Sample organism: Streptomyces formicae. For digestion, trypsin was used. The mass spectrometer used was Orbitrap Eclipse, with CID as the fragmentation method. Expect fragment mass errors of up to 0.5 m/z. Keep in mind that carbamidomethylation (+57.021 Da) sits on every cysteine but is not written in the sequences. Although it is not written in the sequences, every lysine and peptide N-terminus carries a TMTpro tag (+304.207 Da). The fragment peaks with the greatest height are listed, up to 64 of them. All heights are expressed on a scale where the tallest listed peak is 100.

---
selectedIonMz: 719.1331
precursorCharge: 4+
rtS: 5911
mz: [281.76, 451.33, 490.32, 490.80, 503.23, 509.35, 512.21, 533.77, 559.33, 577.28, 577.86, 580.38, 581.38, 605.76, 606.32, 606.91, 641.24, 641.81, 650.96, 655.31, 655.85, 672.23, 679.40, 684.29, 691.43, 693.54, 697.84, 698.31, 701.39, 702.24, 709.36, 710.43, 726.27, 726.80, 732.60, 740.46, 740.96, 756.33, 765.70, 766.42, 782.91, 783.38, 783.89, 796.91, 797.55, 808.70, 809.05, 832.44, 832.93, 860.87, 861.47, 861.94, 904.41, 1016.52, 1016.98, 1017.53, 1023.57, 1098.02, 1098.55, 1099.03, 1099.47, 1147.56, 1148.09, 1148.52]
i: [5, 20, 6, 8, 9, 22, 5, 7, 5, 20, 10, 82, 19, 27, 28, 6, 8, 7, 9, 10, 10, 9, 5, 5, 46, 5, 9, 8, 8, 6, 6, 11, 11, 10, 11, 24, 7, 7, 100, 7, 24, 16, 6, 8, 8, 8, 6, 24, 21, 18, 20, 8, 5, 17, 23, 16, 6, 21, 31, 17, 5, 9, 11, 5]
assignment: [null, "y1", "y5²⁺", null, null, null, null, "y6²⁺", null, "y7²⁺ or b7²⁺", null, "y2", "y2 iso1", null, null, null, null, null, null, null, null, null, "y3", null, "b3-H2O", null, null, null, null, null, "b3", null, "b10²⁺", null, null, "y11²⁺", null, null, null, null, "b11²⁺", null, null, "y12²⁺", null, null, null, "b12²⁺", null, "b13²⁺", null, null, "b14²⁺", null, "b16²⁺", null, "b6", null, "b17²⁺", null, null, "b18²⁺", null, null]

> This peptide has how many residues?
The peptide has 20 residues.

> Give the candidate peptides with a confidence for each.
FAWWGAEEIGLVGSSHYVEK
Chance of being right: 99%